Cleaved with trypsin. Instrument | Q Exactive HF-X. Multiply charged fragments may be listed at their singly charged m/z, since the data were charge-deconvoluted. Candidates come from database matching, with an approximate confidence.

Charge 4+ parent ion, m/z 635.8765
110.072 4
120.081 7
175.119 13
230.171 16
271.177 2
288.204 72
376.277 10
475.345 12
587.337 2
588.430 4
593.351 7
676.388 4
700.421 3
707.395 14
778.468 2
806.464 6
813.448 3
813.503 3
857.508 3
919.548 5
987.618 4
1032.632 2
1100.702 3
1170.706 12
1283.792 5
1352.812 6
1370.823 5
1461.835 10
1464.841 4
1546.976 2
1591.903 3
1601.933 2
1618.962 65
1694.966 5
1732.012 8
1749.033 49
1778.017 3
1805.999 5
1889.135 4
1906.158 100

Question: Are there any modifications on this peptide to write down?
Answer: Yes (a TMT 6/10/11-plex tag on the N-terminus, a TMT 6/10/11-plex tag on K6 and a TMT 6/10/11-plex tag on K16).

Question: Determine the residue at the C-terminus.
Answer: K, that is, lysine.

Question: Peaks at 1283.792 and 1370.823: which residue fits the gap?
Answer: For a gap of 87.031, the match is serine (S), with residue mass 87.032.

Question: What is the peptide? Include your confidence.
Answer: (+229.16)-VFAEHK(+229.16)ISYSGQFLVK(+229.16) [99%]

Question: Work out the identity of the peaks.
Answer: 376.28 is y(1) | 475.35 is y(2) | 588.43 is y(3) | 676.39 is b(4) | 813.45 is b(5) | 1170.71 is b(6) | 1283.79 is b(7) | 1370.82 is b(8) | 1806.00 is b(12) | 1352.81 is b(8)-18 | 110.07 is imm(H) | 120.08 is imm(F) | 230.17 is whole tag

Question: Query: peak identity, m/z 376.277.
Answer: That's y(1) at m/z 376.277, in other words the last residue (K), charge 1+.

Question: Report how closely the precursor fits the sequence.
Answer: Expected m/z 635.8766; deviation -0.1 ppm.